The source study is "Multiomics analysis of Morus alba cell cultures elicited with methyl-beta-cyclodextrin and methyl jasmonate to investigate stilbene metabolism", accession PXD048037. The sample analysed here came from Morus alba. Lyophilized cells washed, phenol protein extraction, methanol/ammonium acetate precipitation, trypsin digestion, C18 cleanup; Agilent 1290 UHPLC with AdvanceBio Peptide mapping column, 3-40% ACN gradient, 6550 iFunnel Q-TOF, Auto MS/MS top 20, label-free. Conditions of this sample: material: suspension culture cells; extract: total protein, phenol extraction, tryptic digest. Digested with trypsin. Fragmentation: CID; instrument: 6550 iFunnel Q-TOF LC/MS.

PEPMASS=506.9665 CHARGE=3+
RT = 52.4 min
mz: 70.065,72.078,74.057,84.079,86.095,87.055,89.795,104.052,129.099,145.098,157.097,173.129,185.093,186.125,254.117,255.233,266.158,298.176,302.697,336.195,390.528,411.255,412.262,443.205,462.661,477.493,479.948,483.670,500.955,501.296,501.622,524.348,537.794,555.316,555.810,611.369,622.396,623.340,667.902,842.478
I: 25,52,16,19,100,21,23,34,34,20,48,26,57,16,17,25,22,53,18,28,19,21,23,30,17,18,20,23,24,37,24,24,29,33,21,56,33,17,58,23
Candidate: SPLLLQMNPIHKK
Confidence in the match: confident, 99%
Calculated mass: 1517.8752 Da
Error: +1.6 ppm
Share of listed intensity explained: 54%
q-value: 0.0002
Peak assignments: 70.065 immonium P, 84.079 immonium K-17, 86.095 immonium L/I, 87.055 immonium N, 104.052 immonium M, 157.097 a2, 185.093 b2, 266.158 internal HK, 298.176 b3, 411.255 b4, 412.262 y3, 500.955 parent-18(3+), 501.296 parent-17(3+), 524.348 b5, 611.369 y10(2+), 622.396 y5, 667.902 y11(2+)